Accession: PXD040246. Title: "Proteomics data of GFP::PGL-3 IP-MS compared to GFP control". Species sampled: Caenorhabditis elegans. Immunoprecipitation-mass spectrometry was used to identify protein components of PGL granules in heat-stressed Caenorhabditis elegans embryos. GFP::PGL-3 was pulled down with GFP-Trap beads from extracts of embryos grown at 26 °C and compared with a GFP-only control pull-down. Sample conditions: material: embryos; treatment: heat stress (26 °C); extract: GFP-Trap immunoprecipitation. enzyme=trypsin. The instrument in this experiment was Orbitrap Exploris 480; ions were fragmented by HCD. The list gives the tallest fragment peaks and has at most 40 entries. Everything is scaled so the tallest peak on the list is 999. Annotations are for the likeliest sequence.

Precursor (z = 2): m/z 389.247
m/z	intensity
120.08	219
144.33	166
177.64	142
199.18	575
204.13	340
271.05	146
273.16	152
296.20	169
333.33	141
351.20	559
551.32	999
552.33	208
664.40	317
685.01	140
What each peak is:
* 551.32 = y5
* 199.18 = a2
* 351.20 = y3
* 204.13 = y2
* 664.40 = y6
* 120.08 = immonium F
* 296.20 = b3-18
ID: ILSIFGK (near certain)
Mods: none
Monoisotopic mass: 776.4796 Da
Intensity explained: 74%
Cleavages seen: 4 of 6
Organism: Caenorhabditis elegans
Order not fixed by the main ion series: S3-I4, G6-K7